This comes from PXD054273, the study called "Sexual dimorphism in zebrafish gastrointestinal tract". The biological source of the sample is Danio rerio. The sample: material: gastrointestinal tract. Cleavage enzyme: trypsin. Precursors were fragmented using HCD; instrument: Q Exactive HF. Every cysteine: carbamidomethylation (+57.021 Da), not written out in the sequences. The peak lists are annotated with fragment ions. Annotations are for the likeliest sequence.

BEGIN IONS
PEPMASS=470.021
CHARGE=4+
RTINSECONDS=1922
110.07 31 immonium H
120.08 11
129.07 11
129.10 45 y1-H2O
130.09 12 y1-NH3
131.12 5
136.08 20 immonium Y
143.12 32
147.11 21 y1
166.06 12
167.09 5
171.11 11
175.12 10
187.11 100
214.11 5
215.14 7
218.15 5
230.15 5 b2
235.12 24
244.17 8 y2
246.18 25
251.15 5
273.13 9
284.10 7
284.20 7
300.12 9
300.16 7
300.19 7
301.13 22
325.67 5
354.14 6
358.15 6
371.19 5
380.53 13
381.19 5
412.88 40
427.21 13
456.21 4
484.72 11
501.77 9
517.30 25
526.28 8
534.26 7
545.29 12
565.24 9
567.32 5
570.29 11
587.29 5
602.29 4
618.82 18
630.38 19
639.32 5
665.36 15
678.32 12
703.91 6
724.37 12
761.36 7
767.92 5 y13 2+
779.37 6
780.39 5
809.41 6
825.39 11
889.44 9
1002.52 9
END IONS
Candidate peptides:
#1 TKIEGIDIHYVHVKPK, probability 0.90
Modifications: none; Monoisotopic mass: 1876.0571 Da; Matched intensity: 18%; Bonds covered: 4 of 15; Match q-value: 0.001; Protein's organism: Danio rerio; Precursor neutral mass: 1876.055 Da
Apparently also in the isolation window: SEHPNLTIGEIAK/3 at m/z 470.25, with 218.15 y2, 354.14 b3, 517.30 y5, 630.38 y6, 678.32 b6, 779.37 b7